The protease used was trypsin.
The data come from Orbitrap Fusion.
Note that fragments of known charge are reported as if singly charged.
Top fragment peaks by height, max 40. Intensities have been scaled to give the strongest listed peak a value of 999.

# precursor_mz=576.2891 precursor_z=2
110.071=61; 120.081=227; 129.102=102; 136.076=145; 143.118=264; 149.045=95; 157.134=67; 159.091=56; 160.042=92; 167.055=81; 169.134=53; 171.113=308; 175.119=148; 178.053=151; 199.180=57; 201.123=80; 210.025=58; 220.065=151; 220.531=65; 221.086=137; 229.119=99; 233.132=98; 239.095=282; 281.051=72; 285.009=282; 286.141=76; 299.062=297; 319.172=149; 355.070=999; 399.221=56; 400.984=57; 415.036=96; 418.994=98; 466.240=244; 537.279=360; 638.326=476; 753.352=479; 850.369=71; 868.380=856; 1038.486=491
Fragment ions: F immonium 120.08, a2 143.12, b2 171.11, y1 175.12, int. LD-CO 201.12, int. LD 229.12, int. GLD 286.14, y3 319.17, b4 399.22, y4 466.24, y5 537.28, y6 638.33, y7 753.35, y8-H2O 850.37, y8 868.38, y10 1038.49
Peptide call: LGLDDTAFSGR
Estimated confidence: 99%
Modifications: none | Chemical formula: C49H78N14O18 | Share of listed intensity explained: 55% | Bond coverage: 9 of 10 | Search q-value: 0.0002 | Stretches of unproven order: S9-G10